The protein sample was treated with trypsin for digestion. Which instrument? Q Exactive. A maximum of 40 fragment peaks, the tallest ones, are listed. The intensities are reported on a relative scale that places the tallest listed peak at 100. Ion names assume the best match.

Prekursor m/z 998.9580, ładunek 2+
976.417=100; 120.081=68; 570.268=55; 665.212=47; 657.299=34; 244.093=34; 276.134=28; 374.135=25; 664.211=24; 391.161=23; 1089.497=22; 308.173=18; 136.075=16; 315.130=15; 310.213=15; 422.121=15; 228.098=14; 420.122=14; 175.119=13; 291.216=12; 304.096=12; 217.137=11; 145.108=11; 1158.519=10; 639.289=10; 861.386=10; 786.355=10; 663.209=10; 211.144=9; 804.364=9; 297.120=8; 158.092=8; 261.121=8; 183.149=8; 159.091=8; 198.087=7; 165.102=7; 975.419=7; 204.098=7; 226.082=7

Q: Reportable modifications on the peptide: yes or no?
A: Yes, an iTRAQ 4-plex tag on the N-terminus.

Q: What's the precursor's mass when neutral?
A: 1995.901 Da, i.e. (m/z − 1.00728) × 2.

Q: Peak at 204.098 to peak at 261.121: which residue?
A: The difference is 57.023, which corresponds to glycine (G), residue mass 57.021.

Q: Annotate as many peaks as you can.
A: 204.098 = y2 +NA | 261.121 = y3 +G | 308.173 = b1 +(+144.10)-Y | 570.268 = b3 +FD | 657.299 = b4 +S | 804.364 = b5 +F | 861.386 = b6 +G | 976.417 = b7 +D | 1089.497 = b8 +L | 244.093 = y3-17 | 639.289 = b4-18 | 786.355 = b5-18 | 1158.519 = b9-18 | 120.081 = imm(F) | 136.075 = imm(Y) | 145.108 = cleaved tag

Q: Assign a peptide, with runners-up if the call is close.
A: (+144.10)-YFDSFGDLSSASAIMGNA (confidence 99%)

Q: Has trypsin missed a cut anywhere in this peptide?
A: No site was missed.